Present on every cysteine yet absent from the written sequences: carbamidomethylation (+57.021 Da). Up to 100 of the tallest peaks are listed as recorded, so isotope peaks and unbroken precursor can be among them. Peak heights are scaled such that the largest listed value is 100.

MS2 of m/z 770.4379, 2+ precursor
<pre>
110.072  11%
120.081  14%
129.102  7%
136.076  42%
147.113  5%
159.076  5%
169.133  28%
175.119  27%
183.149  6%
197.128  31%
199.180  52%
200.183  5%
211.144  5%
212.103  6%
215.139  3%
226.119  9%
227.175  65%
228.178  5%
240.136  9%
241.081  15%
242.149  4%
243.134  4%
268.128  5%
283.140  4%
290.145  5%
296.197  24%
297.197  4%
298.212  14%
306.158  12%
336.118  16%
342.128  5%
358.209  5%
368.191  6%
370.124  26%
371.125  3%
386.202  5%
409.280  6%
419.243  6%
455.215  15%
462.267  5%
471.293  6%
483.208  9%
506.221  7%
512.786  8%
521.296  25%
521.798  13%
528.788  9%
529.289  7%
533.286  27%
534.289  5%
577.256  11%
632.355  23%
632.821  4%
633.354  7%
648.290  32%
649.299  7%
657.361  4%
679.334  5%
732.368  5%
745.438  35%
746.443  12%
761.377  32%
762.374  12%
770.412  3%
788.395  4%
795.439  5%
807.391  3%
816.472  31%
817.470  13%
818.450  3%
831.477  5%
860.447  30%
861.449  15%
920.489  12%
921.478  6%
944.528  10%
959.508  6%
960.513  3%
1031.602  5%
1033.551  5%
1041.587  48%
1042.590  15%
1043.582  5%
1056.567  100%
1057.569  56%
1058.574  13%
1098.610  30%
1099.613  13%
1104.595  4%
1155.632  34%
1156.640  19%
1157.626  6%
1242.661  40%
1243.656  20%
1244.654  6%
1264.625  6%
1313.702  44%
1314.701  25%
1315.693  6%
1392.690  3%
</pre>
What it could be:
* ILASGGPQALVNIMR	confident, 99%
Chemical formula: C67H118N20O19S; Calculated monoisotopic mass: 1538.8603 Da; Precursor mass error: +0.6 ppm; Intensity explained: 49%; Bond coverage: 13 of 14; From protein: Catenin beta-1 (CTNNB1, P35222); Observed mass: 1538.861 Da
What each peak is: y_1 175.119, y_2 306.158, y_3 419.243, y_4 533.286, y_5 632.355, y_6 745.438, y_7 816.472, y_8 944.528, y_9 1041.587, y_9++ 521.296, y_10 1098.610, y_11 1155.632, y_12 1242.661, y_13 1313.702, b_2 227.175, b_3 298.212, b_9 795.439, y_9-NH3++ 512.786, b_12-NH3 1104.595, a_2 199.180, int AS 159.076, int GGP 212.103, int PQ 226.119, int GPQ 283.140, a_2 isotope 200.183, b_2 isotope 228.178, y_9++ isotope 521.798, y_4 isotope 534.289, y_5 isotope 633.354, y_6 isotope 746.443, y_7 isotope 817.470, y_9 isotope 1042.590, y_10 isotope 1099.613, y_11 isotope 1156.640, y_12 isotope 1243.656, y_12 2nd isotope 1244.654, y_13 isotope 1314.701, y_13 2nd isotope 1315.693

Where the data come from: The sample originates from Homo sapiens. Sample conditions: run type: fraction series; strain: Hep3B; material: cells; health: hepatocellular carcinoma; method: Q Exactive, data-dependent LC-MS/MS; fraction: fraction 20. Fragmentation: HCD.